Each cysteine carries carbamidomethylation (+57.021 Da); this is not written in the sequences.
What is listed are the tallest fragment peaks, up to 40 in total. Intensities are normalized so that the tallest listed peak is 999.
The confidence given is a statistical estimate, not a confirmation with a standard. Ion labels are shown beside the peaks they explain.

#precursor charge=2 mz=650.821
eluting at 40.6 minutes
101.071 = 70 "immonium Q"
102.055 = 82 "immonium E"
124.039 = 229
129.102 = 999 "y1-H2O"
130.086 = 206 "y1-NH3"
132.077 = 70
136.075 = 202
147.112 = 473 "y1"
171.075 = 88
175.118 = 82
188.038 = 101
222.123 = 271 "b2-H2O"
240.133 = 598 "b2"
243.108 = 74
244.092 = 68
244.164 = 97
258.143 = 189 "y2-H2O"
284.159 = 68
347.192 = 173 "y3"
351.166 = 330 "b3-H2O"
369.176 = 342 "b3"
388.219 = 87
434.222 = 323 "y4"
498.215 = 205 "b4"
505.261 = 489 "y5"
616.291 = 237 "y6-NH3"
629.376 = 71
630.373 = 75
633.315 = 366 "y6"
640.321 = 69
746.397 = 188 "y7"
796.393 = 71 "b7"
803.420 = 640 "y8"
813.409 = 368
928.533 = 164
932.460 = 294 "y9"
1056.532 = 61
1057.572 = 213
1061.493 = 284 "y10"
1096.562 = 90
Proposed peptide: (-17.03)-QKEEGLQASAEK 99%
Modifications: cyclisation to pyroglutamate on the N-terminus
Chemical formula: C54H89N15O22
Residues the ladder does not order: Q1-K2, A10-E11

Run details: The study covers Macaca mulatta and Rattus norvegicus. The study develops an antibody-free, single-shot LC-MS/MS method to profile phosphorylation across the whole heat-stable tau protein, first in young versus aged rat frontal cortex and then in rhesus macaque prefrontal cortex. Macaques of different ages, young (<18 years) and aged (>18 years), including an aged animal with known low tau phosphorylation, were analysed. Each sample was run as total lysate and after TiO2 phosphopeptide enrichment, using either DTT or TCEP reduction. Conditions of this sample: material: dorsolateral prefrontal cortex; time: 15.5 years of age; age group: young; extract: heat-stable fraction, total lysate (unenriched). Protein digestion was performed with trypsin. The peptides were measured on Q Exactive.